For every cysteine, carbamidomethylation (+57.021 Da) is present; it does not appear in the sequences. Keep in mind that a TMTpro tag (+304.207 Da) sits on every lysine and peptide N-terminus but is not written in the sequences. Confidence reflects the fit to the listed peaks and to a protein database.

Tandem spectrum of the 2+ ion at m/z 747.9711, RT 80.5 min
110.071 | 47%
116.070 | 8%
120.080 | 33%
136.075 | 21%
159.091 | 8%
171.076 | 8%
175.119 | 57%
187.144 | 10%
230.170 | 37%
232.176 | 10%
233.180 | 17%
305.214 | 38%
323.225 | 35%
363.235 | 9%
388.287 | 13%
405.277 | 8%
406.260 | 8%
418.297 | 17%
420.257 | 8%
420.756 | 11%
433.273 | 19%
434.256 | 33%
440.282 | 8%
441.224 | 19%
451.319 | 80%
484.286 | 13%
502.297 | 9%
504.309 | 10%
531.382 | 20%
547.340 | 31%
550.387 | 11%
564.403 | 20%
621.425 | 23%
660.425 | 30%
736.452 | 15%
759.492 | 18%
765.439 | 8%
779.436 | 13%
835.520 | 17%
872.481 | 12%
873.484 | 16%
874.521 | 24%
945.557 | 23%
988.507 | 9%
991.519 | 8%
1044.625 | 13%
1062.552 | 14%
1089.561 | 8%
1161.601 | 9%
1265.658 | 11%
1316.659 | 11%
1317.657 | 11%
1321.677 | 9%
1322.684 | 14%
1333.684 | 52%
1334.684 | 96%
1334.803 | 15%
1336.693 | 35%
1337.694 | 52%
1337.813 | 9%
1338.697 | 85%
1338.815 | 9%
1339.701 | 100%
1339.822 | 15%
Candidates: {"EIIVDAVK": 0.99}
Formula: C56[13C]14H121N11[15N]4O19
Calculated mass: 1493.9314 Da
Explained intensity: 25%
From protein: Ribonucleoside-diphosphate reductase subunit M2 B (RRM2B, Q7LG56)
Species: Homo sapiens
Identified fragments:
305.21: intact tag
406.26: a1
434.26: b1
451.32: y1
547.34: b2
550.39: y2
621.43: y3
660.43: b3
736.45: y4
759.49: b4
835.52: y5
874.52: b5
945.56: b6
1044.63: b7

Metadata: The material is from Homo sapiens. The enzyme used for digestion was trypsin. Which instrument and fragmentation? Orbitrap Exploris 480 and HCD.